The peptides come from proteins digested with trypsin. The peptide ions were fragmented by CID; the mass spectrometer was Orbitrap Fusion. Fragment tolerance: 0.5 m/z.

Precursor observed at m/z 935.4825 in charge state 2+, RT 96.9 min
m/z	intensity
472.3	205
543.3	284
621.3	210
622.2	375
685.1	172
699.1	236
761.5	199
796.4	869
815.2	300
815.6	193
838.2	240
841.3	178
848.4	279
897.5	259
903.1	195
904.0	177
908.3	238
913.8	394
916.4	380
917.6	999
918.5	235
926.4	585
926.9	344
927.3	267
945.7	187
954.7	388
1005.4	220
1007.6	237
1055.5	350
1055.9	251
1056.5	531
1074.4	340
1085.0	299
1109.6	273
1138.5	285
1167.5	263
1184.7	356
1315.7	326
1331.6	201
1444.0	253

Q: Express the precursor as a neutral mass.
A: 1868.950 Da, i.e. (m/z − 1.00728) × 2.

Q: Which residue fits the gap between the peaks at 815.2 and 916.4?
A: Spacing 101.2 -> threonine (T), residue mass 101.0.

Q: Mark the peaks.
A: y6 796.4; y7 897.5; y8 954.7; y9 1055.5; y10 1184.7; y11 1315.7; b7 815.2; b8 916.4; b10 1074.4; b10-18 1056.5; precursor-18^2 926.4

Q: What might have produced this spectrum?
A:
* ILEAQMETGTPYLLYK, high, 99%